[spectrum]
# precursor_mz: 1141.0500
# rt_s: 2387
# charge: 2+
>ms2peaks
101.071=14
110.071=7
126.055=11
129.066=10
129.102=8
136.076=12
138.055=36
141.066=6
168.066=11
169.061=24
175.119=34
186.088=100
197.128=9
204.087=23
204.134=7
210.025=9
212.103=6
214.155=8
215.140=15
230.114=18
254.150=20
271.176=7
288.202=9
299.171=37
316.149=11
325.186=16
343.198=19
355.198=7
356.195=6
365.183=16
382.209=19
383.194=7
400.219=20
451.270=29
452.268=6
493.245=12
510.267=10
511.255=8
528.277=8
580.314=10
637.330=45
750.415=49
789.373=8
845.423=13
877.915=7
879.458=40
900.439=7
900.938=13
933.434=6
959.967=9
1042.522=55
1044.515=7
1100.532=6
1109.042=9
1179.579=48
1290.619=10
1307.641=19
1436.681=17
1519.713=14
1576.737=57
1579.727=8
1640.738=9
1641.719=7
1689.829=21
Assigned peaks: 101.071 immonium Q | 110.071 immonium H | 136.076 immonium Y | 169.061 b2-NH3 | 175.119 y1 | 186.088 b2 | 197.128 internal-LT-H2O | 212.103 internal-TQ-H2O | 215.140 internal-LT | 230.114 internal-TQ | 271.176 a3 | 288.202 y2 | 299.171 b3 | 325.186 internal-QLT-H2O | 343.198 internal-QLT | 382.209 b4-H2O | 383.194 b4-NH3 | 400.219 b4 | 451.270 y3 | 510.267 b5-H2O | 511.255 b5-NH3 | 528.277 b5 | 580.314 y4 | 637.330 y5 | 750.415 y6 | 845.423 b8 | 879.458 y7 | 1042.522 y8 | 1179.579 y9 | 1290.619 y10-NH3 | 1307.641 y10 | 1436.681 y11 | 1519.713 y12-CH4SO | 1576.737 y13-CH4SO | 1640.738 y13 | 1689.829 y14-CH4SO
Suggested sequence: GQLTQLGM(ox)EQHYELGEYIR, near certain
Modified residues: oxidation on M8; Formula: C99H153N27O33S; Theoretical neutral mass: 2280.0845 Da; Intensity explained: 74%; Species: Homo sapiens

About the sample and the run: The sample originates from Homo sapiens. The sample: material: ejaculated spermatozoa. These are HCD spectra.